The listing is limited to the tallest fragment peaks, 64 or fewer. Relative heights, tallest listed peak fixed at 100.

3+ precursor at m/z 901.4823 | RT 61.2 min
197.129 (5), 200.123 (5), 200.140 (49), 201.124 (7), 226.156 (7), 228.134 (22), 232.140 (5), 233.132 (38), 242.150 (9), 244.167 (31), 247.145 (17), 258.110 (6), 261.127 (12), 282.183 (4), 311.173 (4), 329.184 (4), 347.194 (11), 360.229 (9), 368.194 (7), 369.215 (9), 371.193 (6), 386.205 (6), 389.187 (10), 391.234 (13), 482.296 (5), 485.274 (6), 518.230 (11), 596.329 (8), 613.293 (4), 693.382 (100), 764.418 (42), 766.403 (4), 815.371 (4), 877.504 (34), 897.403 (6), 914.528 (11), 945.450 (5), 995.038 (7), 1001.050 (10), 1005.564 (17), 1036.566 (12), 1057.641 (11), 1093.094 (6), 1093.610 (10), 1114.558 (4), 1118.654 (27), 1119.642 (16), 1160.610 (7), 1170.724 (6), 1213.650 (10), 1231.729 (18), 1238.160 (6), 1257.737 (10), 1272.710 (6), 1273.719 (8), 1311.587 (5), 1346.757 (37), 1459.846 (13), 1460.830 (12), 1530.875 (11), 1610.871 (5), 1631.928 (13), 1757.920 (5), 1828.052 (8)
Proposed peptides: {"M[+15.9949]IQELAGYGIDTHSIVVNQLLFPK": "90%"}
PTMs: oxidation on M1
Elemental formula: C123H196N30O36S
Theoretical neutral mass: 2701.4149 Da
Matched intensity: 23%
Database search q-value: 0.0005
Protein match: ArsA/GET3 Anion-transporting ATPase-like domain-containing protein (FUG_LOCUS179131, A0A2H3H172)
Residues whose order the peaks leave open: M1-I2, G7-I10, D11-S14, V16-L21, P23-K24
Annotation: b2-CH4SO at 197.129; y2-H2O at 226.156; a2 at 233.132; internal LAG at 242.150; y2 at 244.167; b2 at 261.127; internal IQE at 371.193; b3 at 389.187; y3 at 391.234; b4 at 518.230; b5-H2O at 613.293; y18++ at 1001.050; y19++ at 1036.566; y9 at 1057.641; y20++ at 1093.094; y10 at 1170.724; y14 at 1610.871
Probably co-isolated: NITGVETC[+57.0215]PVTALNLLQLAPGGHLGR, 3+, precursor 901.15. Ions: b2 at 228.134; y2 at 232.140; b3 at 329.184; b4 at 386.205; b5 at 485.274; y6 at 596.329; y7 at 693.382; y8 at 764.418; y9 at 877.504; y10 at 1005.564; y12 at 1231.729

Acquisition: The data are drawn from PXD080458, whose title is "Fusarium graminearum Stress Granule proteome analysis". The analysed material came from Fusarium graminearum. Experimental condition: extract: stress granule-enriched fraction. The digestion used trypsin. Run on Q Exactive.